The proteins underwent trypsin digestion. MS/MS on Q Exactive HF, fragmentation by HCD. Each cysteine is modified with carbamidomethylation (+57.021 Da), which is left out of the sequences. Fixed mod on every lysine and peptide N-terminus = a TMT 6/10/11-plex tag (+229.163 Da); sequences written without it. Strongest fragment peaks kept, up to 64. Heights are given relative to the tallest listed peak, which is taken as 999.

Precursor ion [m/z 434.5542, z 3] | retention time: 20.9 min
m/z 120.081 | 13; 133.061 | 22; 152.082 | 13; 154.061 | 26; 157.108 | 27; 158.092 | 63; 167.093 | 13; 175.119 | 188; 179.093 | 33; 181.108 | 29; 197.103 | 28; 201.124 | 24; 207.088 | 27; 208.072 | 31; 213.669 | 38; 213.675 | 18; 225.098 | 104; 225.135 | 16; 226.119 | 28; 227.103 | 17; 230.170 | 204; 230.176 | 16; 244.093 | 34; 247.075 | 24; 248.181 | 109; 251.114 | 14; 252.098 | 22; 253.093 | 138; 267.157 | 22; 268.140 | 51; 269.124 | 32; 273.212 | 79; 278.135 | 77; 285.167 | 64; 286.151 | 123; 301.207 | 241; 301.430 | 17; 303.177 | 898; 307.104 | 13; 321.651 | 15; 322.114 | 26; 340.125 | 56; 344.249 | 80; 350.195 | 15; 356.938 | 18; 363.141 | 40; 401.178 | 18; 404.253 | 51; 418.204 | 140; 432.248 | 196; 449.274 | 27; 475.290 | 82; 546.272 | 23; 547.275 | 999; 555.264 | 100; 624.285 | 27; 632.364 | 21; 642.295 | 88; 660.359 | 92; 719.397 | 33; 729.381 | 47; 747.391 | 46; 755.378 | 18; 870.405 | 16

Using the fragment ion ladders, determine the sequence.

Converting the precursor at m/z 434.5542 (3+) to neutral mass gives 1300.641 Da.

y series, read from the C-terminus, beginning at water plus a proton (19.018):
y1 175.119: +156.101 = R
y2 303.177: +128.058 = Q
y3 418.204: +115.027 = D
y4 555.264: +137.060 = H
y5 642.295: +87.031 = S
y6 755.378: +113.083 = L/I
y7 870.405: +115.027 = D
Last y -> MH+ (whole peptide): 431.24 = a gap consistent with A + M, or T + T, after taking off the terminal +229.16

Stepping through the b ions from the N-terminus, beginning from a proton (1.007):
b1 301.207: +300.200 = A with the terminal +229.16
b2 432.248: +131.041 = M
b3 547.275: +115.027 = D
b4 660.359: +113.084 = L/I
b5 747.391: +87.032 = S

The spectrum is assigned to AMDLSHDQR, calculated mass 1300.640 Da. The steps do not tell L from I, so the letters chosen there are not shown by the ladders.

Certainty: very strong, 99%
Peak annotations: 157.108: y1-H2O | 158.092: y1-NH3 | 175.119: y1 | 197.103: internal SH-CO | 201.124: internal LS | 207.088: internal SH-H2O | 225.098: internal SH | 230.170: tag ion | 244.093: internal DQ | 247.075: internal MD | 253.093: internal HD | 273.212: a1 | 278.135: y4²⁺ | 285.167: y2-H2O | 286.151: y2-NH3 | 301.207: b1 | 303.177: y2 | 321.651: y5²⁺ | 322.114: internal SHD-H2O | 340.125: internal SHD | 401.178: y3-NH3 | 404.253: a2 | 418.204: y3 | 432.248: b2 | 547.275: b3 | 555.264: y4 | 624.285: y5-H2O | 632.364: a4 | 642.295: y5 | 660.359: b4 | 719.397: a5 | 729.381: b5-H2O | 747.391: b5 | 755.378: y6 | 870.405: y7